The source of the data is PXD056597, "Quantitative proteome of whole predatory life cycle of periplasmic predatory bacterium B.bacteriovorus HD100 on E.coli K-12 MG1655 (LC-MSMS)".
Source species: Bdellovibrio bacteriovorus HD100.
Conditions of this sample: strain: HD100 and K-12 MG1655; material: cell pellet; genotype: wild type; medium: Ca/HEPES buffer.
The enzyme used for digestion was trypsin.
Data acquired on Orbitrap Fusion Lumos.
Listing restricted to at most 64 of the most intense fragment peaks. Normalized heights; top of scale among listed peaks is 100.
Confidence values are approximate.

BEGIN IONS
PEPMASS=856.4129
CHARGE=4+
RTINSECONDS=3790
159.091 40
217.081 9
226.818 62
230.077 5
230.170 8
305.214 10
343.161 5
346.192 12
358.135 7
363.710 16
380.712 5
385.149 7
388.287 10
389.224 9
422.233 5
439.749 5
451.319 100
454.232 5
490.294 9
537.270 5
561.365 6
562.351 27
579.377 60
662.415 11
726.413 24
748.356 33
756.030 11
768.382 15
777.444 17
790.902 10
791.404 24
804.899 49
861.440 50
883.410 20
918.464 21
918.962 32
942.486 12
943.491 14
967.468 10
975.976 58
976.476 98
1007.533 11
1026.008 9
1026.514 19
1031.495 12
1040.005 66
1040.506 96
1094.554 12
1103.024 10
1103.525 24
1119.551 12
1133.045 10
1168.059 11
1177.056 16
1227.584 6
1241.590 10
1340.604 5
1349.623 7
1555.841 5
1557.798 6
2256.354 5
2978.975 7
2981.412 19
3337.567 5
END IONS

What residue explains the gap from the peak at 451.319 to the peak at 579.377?
Between the peaks lies a gap of 128.058, matching glutamine (Q), for which the residue mass is 128.059.

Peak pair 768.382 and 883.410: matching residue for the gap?
The distance between the peaks is 115.028, which fits the residue mass of aspartate (D), 115.027.

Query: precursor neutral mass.
3421.622 Da, obtained as 4 × (m/z − 1.00728).

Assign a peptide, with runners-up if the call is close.
(tmtpro)-GQYDDVNRENLLNDQWSETDM(ox)QK(tmtpro), confident, 99%

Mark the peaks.
* 159.091 = immonium W
* 217.081 = int(SE)
* 230.077 = int(ND)
* 305.214 = intact tag
* 343.161 = int(LND)
* 358.135 = int(NDQ)
* 363.710 = y3²⁺
* 451.319 = y1
* 490.294 = b2
* 561.365 = y2-H2O
* 562.351 = y2-NH3
* 579.377 = y2
* 662.415 = y3-CH4SO
* 726.413 = y3
* 748.356 = b10²⁺
* 768.382 = b4
* 777.444 = y4-CH4SO
* 804.899 = b11²⁺
* 861.440 = b12²⁺
* 883.410 = b5
* 918.464 = b13²⁺
* 918.962 = b13²⁺ isotope
* 942.486 = y5
* 943.491 = y5 isotope
* 967.468 = b14-NH3²⁺
* 975.976 = b14²⁺
* 976.476 = b14²⁺ isotope
* 1007.533 = y6-CH4SO
* 1031.495 = b15-NH3²⁺
* 1040.005 = b15²⁺
* 1040.506 = b15²⁺ isotope
* 1133.045 = b16²⁺
* 1340.604 = b20-NH3²⁺

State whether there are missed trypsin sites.
Missed cleavage count: 1; located after R8.

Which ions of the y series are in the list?
y1, y2, y3 and y5.